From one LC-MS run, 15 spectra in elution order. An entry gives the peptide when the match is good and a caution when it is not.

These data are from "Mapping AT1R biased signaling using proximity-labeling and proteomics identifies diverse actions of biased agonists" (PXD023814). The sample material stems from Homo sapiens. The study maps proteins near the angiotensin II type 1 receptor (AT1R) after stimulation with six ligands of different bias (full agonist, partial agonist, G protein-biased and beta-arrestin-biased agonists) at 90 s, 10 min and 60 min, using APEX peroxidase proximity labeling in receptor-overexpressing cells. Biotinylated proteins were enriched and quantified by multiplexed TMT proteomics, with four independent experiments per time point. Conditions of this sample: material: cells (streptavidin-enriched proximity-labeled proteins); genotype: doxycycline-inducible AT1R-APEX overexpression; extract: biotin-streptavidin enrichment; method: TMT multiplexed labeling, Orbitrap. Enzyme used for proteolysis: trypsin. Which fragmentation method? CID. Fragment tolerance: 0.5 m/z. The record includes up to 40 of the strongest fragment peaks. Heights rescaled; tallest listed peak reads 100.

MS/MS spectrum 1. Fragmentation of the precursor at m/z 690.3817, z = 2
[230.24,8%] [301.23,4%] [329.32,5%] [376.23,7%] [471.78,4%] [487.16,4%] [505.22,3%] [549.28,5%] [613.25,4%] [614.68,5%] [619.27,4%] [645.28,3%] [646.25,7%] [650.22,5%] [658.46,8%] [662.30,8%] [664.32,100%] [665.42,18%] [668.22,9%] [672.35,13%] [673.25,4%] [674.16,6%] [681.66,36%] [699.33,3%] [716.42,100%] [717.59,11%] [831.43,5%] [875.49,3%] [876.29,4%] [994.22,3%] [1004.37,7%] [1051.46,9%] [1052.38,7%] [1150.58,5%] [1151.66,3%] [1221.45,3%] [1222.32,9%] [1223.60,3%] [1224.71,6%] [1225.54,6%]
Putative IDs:
#1 (tmt)-VGYDPNEK(tmt), 0.99
Measured neutral mass: 1378.749 Da
Fragment ions: {"301.23": "a1", "329.32": "b1", "376.23": "y1", "505.22": "y2", "549.28": "b3", "619.27": "y3", "646.25": "b4-H2O", "664.32": "b4", "665.42": "b4+i", "681.66": "p-H2O²⁺", "699.33": "y4-NH3", "716.42": "y4", "717.59": "y4+i", "831.43": "y5", "875.49": "b6", "1004.37": "b7", "1051.46": "y7", "1052.38": "y7+i"}

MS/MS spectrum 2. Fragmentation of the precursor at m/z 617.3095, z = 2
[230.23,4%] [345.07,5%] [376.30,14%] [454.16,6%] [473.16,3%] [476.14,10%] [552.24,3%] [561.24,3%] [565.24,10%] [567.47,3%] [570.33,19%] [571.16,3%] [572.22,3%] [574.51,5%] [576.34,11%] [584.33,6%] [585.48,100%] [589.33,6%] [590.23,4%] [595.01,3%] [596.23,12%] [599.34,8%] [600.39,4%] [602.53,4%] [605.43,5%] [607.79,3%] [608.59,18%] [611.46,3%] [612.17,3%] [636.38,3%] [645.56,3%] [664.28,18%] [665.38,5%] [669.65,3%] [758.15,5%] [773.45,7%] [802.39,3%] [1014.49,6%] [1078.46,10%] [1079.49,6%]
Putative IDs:
#1 (tmt)-FVPAEM(ox)GTH, 0.55
Measured neutral mass: 1232.604 Da
Fragment ions: {"476.14": "b2", "758.15": "y7", "773.45": "b5", "1078.46": "b8", "1079.49": "b8+i"}

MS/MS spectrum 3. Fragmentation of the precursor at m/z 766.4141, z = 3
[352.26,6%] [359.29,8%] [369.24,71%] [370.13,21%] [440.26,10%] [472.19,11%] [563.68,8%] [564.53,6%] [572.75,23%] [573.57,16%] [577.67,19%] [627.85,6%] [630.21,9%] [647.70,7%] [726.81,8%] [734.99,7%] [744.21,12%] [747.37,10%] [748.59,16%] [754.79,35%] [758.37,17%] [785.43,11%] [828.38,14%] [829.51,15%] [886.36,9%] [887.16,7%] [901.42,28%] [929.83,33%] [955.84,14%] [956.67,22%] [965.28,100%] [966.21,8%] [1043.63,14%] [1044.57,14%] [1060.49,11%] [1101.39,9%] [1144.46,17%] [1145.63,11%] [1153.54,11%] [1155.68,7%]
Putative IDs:
#1 (tmt)-AISEVVSQTPASTTQAGAPPR, 0.90
Measured neutral mass: 2296.220 Da
Fragment ions: {"352.26": "y3-NH3", "369.24": "y3", "370.13": "y3+i", "440.26": "y4", "577.67": "y12²⁺", "627.85": "y13²⁺", "630.21": "b4", "647.70": "b11-H2O²⁺", "828.38": "b6", "901.42": "b16²⁺", "929.83": "b17²⁺", "965.28": "b18²⁺", "1043.63": "b8", "1144.46": "b9", "1145.63": "b9+i", "1153.54": "y12"}

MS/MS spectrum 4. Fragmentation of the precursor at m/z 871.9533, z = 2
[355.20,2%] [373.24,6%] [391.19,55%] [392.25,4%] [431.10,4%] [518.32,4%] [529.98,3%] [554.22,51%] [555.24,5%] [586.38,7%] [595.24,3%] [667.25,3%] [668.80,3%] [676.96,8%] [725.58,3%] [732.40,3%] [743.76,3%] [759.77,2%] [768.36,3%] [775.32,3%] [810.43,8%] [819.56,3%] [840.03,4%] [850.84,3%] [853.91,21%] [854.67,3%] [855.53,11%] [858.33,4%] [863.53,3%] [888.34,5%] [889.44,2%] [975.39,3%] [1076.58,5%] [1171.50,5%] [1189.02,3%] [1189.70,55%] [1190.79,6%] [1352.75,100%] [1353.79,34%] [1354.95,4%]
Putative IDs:
#1 (tmt)-QQSTTLSTLYPSTS, 0.90
Measured neutral mass: 1741.892 Da
Fragment ions: {"373.24": "y4-H2O", "391.19": "y4", "392.25": "y4+i", "554.22": "y5", "667.25": "y6", "768.36": "y7", "775.32": "b5", "855.53": "y8", "975.39": "b7", "1076.58": "b8", "1189.70": "b9", "1190.79": "b9+i", "1352.75": "b10", "1353.79": "b10+i"}

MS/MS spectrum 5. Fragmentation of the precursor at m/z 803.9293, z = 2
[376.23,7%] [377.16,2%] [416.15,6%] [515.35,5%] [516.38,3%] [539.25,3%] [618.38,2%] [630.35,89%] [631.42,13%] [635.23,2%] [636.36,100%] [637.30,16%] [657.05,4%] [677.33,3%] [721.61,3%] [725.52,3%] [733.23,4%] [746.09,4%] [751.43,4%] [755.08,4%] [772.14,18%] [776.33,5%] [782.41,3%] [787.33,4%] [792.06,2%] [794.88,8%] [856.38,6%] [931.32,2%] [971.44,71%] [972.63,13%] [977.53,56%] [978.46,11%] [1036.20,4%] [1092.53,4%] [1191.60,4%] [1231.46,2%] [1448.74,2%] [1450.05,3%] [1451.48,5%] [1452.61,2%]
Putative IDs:
#1 (tmt)-WVDPEDPYK(tmt), 0.99
Measured neutral mass: 1605.844 Da
Fragment ions: {"376.23": "y1", "377.16": "y1+i", "416.15": "b1", "515.35": "b2", "539.25": "y2", "618.38": "y3-H2O", "630.35": "b3", "631.42": "b3+i", "636.36": "y3", "637.30": "y3+i", "751.43": "y4", "794.88": "p-H2O²⁺", "856.38": "b5", "971.44": "b6", "972.63": "b6+i", "977.53": "y6", "978.46": "y6+i", "1092.53": "y7", "1191.60": "y8", "1231.46": "b8"}

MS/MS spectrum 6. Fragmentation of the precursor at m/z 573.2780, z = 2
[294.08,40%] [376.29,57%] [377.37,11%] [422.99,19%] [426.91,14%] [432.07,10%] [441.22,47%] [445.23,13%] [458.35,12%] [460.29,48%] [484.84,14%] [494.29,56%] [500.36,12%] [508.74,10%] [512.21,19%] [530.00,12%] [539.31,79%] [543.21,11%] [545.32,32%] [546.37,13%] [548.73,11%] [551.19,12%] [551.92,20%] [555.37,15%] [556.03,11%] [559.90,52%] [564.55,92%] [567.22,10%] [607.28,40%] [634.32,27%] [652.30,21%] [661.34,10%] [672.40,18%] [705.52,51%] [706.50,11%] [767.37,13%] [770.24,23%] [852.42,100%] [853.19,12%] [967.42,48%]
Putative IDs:
#1 (tmt)-GLYAAFDC(cam), 0.95
Measured neutral mass: 1144.541 Da
Fragment ions: {"294.08": "y2", "441.22": "y3", "512.21": "y4", "545.32": "b3-H2O", "546.37": "b3-H2O+i", "564.55": "p-H2O²⁺", "634.32": "b4", "705.52": "b5", "706.50": "b5+i", "852.42": "b6", "967.42": "b7"}

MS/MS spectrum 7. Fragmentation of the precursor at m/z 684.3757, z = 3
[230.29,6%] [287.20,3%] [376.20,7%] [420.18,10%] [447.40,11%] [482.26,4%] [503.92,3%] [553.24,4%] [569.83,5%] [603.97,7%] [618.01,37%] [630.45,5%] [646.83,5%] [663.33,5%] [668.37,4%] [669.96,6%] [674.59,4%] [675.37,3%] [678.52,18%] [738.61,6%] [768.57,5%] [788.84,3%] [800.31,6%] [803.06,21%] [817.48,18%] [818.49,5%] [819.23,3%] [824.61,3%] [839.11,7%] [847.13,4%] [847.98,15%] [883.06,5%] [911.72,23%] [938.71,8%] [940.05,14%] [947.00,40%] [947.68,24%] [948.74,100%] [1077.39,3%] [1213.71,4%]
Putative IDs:
#1 (tmt)-GAGTGGLGLAVEGPSEAK(tmt) plus a sodium ion in place of a proton (+21.982 Da), site not determined, 0.90
Measured neutral mass: 2050.105 Da
Fragment ions: {"287.20": "b1", "376.20": "y1", "447.40": "y2", "569.83": "y9²⁺", "618.01": "b12²⁺", "630.45": "b6", "663.33": "y4", "678.52": "p-H2O³⁺", "738.61": "b15²⁺", "768.57": "y14²⁺", "803.06": "b16²⁺", "817.48": "y6", "818.49": "y6+i", "819.23": "y15²⁺", "883.06": "y17²⁺"}

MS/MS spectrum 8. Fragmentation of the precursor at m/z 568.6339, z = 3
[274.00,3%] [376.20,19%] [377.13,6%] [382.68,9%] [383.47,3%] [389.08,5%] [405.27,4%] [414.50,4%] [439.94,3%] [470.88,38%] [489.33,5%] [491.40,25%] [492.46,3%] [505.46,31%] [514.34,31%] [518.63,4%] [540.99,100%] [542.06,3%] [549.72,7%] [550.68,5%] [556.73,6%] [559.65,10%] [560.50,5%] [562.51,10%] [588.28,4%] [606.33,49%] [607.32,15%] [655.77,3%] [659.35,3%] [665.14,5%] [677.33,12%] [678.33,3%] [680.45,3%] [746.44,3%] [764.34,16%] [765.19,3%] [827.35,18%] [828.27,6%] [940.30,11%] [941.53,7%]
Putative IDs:
#1 (tmt)-AYESFLSADDK(tmt), 0.99
Measured neutral mass: 1702.880 Da
Fragment ions: {"376.20": "y1", "377.13": "y1+i", "382.68": "y5²⁺", "405.27": "b5-H2O²⁺", "470.88": "b6²⁺", "491.40": "y2", "492.46": "y2+i", "505.46": "b7-H2O²⁺", "514.34": "b7²⁺", "540.99": "b8-H2O²⁺", "549.72": "b8²⁺", "562.51": "p-H2O³⁺", "588.28": "y3-H2O", "606.33": "y3", "655.77": "b10-H2O²⁺", "659.35": "y4-H2O", "677.33": "y4", "678.33": "y4+i", "764.34": "y5", "765.19": "y5+i", "827.35": "b5", "828.27": "b5+i", "940.30": "b6"}

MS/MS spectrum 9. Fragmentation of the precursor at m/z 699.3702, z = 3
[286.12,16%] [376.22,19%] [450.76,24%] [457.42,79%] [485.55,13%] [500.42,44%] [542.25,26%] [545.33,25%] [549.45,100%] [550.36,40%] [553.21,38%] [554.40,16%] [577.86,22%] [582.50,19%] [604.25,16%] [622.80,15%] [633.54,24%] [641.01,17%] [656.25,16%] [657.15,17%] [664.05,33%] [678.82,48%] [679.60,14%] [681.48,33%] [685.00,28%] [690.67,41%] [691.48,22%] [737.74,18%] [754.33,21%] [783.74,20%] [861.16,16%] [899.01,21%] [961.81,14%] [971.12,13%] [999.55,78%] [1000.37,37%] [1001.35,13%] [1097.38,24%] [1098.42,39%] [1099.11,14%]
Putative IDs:
#1 (tmt)-LNEQEGVPSVFNPPPSR, 0.40
Measured neutral mass: 2095.089 Da
Fragment ions: {"450.76": "b6²⁺", "457.42": "y8²⁺", "500.42": "y9²⁺ or b7²⁺", "549.45": "y10²⁺", "553.21": "y5", "554.40": "y5+i", "961.81": "b16²⁺", "999.55": "b7", "1097.38": "y10"}

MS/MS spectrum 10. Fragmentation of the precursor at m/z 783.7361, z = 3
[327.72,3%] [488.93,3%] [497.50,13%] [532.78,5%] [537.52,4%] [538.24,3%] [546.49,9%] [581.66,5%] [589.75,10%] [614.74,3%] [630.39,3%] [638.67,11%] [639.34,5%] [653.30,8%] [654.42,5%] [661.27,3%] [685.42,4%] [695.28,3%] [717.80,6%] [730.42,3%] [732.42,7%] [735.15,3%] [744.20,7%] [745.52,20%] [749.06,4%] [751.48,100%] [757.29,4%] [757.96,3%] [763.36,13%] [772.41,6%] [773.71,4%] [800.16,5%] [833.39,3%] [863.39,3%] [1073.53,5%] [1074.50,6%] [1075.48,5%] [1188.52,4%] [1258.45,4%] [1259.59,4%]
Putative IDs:
#1 (tmt)-VRVS(ph)PQDANPLMANGTLTR, 0.85
Measured neutral mass: 2348.186 Da
Fragment ions: {"497.50": "b7-H3PO4²⁺", "532.78": "b8-H3PO4²⁺", "537.52": "y10²⁺", "546.49": "b7²⁺", "589.75": "b9-H3PO4²⁺", "638.67": "b10-H3PO4²⁺ or b9²⁺", "653.30": "b4-H3PO4", "661.27": "y6", "695.28": "b11-H3PO4²⁺", "732.42": "y7", "863.39": "y8", "1074.50": "b7-NH3", "1075.48": "b7-NH3+i"}

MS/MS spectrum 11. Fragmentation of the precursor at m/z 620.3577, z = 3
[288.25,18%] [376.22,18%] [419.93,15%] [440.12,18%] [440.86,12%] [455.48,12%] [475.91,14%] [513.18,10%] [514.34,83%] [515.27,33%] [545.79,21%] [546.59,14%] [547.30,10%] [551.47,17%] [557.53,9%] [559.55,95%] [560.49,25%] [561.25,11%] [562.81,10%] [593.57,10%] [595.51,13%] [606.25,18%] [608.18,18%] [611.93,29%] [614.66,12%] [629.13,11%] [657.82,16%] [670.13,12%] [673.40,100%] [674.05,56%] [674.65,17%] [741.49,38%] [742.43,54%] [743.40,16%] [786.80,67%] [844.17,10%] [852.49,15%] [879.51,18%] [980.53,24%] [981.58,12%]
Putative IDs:
#1 (tmt)-VVEIAPAAHLDPQ(deam)LR, 0.98
Measured neutral mass: 1858.051 Da
Fragment ions: {"288.25": "y2", "440.12": "y7²⁺", "455.48": "b7²⁺", "475.91": "y8²⁺", "514.34": "y4", "515.27": "y4+i", "557.53": "b3", "559.55": "b9²⁺", "595.51": "y11²⁺", "614.66": "p-H2O³⁺", "673.40": "b11²⁺", "741.49": "b5", "742.43": "y6", "743.40": "y6+i", "786.80": "b13²⁺", "879.51": "y7", "980.53": "b8", "981.58": "b8+i"}

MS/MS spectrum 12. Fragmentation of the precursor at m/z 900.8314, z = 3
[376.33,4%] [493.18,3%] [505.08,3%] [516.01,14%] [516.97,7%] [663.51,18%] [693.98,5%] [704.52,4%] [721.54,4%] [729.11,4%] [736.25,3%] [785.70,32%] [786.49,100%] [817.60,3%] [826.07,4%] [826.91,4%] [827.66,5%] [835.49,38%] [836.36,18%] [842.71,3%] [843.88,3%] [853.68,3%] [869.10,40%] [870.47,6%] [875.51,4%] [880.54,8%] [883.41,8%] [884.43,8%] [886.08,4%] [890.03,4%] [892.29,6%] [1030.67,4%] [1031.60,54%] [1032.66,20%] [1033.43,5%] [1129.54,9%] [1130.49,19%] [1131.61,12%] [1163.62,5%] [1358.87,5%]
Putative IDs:
#1 (tmt)-ASTDVAGQAVTINLVPTEEQAK(tmt), 0.90
Measured neutral mass: 2699.472 Da
Fragment ions: {"376.33": "y1", "516.01": "b9²⁺", "663.51": "b12-H2O²⁺", "704.52": "y4", "736.25": "y11²⁺", "785.70": "b14²⁺", "786.49": "y12²⁺", "835.49": "b15²⁺", "1030.67": "b9", "1031.60": "y7", "1032.66": "y7+i", "1129.54": "b10", "1130.49": "y8", "1131.61": "y8+i"}

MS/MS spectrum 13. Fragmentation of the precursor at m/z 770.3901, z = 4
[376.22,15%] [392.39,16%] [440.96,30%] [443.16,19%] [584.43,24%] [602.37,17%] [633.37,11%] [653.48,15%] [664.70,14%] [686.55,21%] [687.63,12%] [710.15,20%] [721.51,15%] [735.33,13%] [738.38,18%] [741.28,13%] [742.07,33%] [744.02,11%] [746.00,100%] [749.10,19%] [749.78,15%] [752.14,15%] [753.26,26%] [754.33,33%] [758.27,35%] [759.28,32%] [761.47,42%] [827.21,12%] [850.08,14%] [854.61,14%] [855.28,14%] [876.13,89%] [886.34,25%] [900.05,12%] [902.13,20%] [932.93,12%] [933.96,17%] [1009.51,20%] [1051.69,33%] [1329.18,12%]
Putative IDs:
#1 (tmt)-NVPPGLDEYNPFSDSRT(ph)PPPGGVK(tmt), 0.60
#2 (tmt)-NVPPGLDEYNPFSDS(ph)RTPPPGGVK(tmt), 0.20
#3 (tmt)-NVPPGLDEYNPFS(ph)DSRTPPPGGVK(tmt), 0.15
Too few site-determining ions to place the modification firmly.
Measured neutral mass: 3077.531 Da
Fragment ions (best match): {"376.22": "y1", "392.39": "y6²⁺", "440.96": "y7²⁺", "584.43": "y14³⁺", "686.55": "y5", "687.63": "y5+i", "746.00": "p-H3PO4⁴⁺", "754.33": "y12²⁺", "758.27": "y18³⁺", "827.21": "y14-H3PO4²⁺ or y13²⁺", "876.13": "y14²⁺", "932.93": "y15²⁺", "1009.51": "b16²⁺", "1051.69": "b8"}

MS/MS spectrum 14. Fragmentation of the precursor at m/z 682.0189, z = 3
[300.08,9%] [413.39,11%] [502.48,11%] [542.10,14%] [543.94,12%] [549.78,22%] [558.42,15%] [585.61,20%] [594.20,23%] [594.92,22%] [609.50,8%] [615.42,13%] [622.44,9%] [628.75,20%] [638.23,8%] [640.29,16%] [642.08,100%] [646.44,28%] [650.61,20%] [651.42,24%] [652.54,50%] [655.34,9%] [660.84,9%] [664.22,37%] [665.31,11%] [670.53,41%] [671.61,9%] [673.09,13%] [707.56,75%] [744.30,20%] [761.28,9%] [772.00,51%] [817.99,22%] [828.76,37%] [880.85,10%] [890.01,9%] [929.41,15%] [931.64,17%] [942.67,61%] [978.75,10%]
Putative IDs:
#1 (tmt)-ATYATSDFTLLELNNAA, 0.60
Measured neutral mass: 2043.035 Da
Fragment ions: {"502.48": "y5", "543.94": "b8²⁺", "594.20": "b9²⁺", "642.08": "b10-H2O²⁺", "707.56": "b11²⁺", "744.30": "y7", "772.00": "b12²⁺", "828.76": "b13²⁺", "942.67": "b15²⁺"}

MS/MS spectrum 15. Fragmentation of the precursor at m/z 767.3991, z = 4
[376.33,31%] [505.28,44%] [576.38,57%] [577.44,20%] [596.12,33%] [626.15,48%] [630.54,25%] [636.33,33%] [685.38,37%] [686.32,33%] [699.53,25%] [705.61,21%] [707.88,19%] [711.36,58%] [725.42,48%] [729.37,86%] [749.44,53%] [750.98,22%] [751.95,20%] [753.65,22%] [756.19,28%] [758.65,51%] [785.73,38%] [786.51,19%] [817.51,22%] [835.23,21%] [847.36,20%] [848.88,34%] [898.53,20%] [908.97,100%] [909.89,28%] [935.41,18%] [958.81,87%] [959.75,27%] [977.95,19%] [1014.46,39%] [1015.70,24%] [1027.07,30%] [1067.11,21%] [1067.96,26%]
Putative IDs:
#1 (tmt)-DPDVNMLHVFVLGEWQPIEYGK(tmt) + a sodium ion in place of a proton (+21.982 Da) (site open), 0.90
Measured neutral mass: 3065.567 Da
Fragment ions: {"376.33": "y1", "576.38": "b8²⁺", "596.12": "y3", "626.15": "b9²⁺", "685.38": "y15³⁺", "699.53": "b10²⁺", "725.42": "y4", "729.37": "y10²⁺", "785.73": "y11²⁺", "908.97": "y13²⁺", "935.41": "y6", "958.81": "y14²⁺", "1014.46": "b7", "1027.07": "y15²⁺"}